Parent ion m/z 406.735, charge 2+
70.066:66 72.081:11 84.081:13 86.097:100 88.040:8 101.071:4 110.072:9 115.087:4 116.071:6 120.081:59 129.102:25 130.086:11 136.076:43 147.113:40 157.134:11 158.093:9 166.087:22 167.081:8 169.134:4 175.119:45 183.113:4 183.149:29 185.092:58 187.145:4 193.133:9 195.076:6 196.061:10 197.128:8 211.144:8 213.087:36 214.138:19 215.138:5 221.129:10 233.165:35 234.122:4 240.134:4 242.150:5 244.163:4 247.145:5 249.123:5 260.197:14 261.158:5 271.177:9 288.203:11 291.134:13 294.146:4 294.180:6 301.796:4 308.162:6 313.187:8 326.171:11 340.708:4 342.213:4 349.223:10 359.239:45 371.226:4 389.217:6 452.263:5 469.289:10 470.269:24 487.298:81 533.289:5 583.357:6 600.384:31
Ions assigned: 175.119 -> y1 | 288.203 -> y2 | 359.239 -> y3 | 487.298 -> y4 | 600.384 -> y5 | 349.223 -> y6²⁺ | 213.087 -> b2 | 326.171 -> b3 | 158.093 -> y1-NH3 | 271.177 -> y2-NH3 | 342.213 -> y3-NH3 | 469.289 -> y4-H2O | 470.269 -> y4-NH3 | 583.357 -> y5-NH3 | 340.708 -> y6-NH3²⁺ | 195.076 -> b2-H2O | 308.162 -> b3-H2O | 88.040 -> a1 | 185.092 -> a2 | 183.149 -> int(PL-CO) | 211.144 -> int(PL) | 242.150 -> int(LQ) | 313.187 -> int(LQA) | 70.066 -> Imm-P | 86.097 -> Imm-L/I | 101.071 -> Imm-Q
Top hit: DPLQALR
Est. probability: 0.99
Modified residues: none | Matched intensity: 58% | Bonds covered: 6 of 6 | From protein: Nephrocystin-1 (Nphp1, Q9QY53) | Protein positions: 8-14 | Precursor neutral mass: 811.455 Da | Residues whose order the peaks leave open: none

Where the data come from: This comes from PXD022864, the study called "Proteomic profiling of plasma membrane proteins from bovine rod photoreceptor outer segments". The study covers Bos taurus and Mus musculus. Recorded for this sample: material: retina serial section; section number: 3. Enzymatic digestion was performed using trypsin. Tandem mass spectra were obtained on Q Exactive HF by means of HCD fragmentation.